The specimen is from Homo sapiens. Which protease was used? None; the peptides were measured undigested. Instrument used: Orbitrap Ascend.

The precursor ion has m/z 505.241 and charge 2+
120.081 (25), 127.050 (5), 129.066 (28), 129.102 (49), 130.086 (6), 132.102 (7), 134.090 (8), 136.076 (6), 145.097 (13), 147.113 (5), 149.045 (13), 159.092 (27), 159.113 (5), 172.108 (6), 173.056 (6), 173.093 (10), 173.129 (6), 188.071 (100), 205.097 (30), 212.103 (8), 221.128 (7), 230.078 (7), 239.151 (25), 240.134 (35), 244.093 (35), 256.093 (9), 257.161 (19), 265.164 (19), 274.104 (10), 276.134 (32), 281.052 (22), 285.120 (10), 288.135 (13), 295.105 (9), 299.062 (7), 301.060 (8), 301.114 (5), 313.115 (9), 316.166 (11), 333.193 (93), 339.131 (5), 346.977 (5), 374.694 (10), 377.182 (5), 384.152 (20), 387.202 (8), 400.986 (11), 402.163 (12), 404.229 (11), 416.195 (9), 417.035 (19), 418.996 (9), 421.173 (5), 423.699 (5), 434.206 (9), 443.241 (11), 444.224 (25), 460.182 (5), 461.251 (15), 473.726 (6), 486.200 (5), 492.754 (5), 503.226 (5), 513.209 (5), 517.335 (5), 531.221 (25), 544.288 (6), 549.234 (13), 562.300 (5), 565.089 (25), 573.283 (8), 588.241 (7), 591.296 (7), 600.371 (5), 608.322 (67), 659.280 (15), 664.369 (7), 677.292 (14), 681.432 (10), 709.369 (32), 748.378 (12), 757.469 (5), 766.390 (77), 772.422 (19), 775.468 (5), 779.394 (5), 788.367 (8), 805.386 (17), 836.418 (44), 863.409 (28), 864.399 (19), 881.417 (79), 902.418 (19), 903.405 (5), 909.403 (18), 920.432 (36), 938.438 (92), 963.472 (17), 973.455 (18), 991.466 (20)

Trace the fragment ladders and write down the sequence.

The precursor m/z of 505.241 at charge 2+ translates to a neutral mass of 1008.467 Da.

y series read C-terminus first; origin at water plus a proton (19.018):
y1 205.097: +186.079 = W
y2 333.193: +128.096 = K
y3 461.251: +128.058 = Q
y4 608.322: +147.071 = F
y5 709.369: +101.047 = T
y6 766.390: +57.021 = G
y7 881.417: +115.027 = D
y8 938.438: +57.021 = G
Remainder from the last y ion to MH+: 71.04 = A

Series: b; read from: N-terminus; start: a proton (1.007):
b? 129.066: +128.059 = perhaps Q, or A + G (order unknown)
b? 244.093: +115.027 = D
b? 301.114: +57.021 = G
b? 402.163: +101.049 = T
b? 549.234: +147.071 = F
b? 677.292: +128.058 = Q
b? 805.386: +128.094 = K
MH+ less water exceeds the last b ion by 186.08, corresponding to W

Assigned peptide AGDGTFQKW, theoretical mass 1008.466 Da.

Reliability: 0.99
Peak annotations:
ion	m/z
imm. F	120.081
b2	129.066
imm. W	159.092
GD internal	173.056
y1	205.097
GDG internal	230.078
b3	244.093
DGT-H2O internal	256.093
QK internal	257.161
DGT internal	274.104
FQ internal	276.134
b4	301.114
y2-NH3	316.166
y2	333.193
y6-H2O 2+	374.694
TFQ internal	377.182
b5-H2O	384.152
b5	402.163
FQK internal	404.229
DGTF internal	421.173
GTFQ internal	434.206
y3-H2O	443.241
y3-NH3	444.224
y3	461.251
b6-H2O	531.221
b6	549.234
y4-NH3	591.296
y4	608.322
b7-H2O	659.280
b7	677.292
y5	709.369
y6-H2O	748.378
y6	766.390
b8	805.386
y7-H2O	863.409
y7	881.417
y8-H2O	920.432
y8	938.438